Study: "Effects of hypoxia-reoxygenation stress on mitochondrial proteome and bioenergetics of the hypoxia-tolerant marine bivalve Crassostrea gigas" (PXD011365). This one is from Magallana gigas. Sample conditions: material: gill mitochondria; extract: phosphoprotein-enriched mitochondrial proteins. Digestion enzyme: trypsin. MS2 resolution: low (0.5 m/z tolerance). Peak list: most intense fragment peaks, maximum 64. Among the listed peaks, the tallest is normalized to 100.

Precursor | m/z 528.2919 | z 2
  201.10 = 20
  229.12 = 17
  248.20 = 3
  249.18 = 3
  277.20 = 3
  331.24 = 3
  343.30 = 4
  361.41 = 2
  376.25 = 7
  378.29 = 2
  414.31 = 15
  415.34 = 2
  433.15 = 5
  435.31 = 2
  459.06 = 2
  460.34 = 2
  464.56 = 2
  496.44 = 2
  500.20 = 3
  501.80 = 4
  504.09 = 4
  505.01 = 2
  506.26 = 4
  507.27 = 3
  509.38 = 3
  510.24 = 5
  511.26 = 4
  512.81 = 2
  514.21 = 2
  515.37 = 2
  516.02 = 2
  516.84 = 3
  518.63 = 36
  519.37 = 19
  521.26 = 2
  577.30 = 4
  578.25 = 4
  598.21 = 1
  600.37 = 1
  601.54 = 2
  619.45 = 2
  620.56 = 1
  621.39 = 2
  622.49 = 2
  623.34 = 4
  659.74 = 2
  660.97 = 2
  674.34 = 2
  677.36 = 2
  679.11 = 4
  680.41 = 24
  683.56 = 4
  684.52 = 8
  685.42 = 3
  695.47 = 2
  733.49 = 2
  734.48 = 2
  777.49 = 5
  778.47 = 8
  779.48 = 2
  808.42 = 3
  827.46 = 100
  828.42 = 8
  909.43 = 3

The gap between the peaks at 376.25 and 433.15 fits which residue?
Spacing 56.90 -> glycine (G), residue mass 57.02.

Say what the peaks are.
827.46: y7
680.41: y6
201.10: a2
519.37: prec-18(2+)
229.12: b2
414.31: y7(2+)
828.42: y7 iso1
376.25: b3
433.15: b4
506.26: y4-18
623.34: y5
343.30: y3-18
248.20: y2
808.42: b7
909.43: b8
677.36: b6-18

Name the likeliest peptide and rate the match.
DIFGVYITK
How sure: high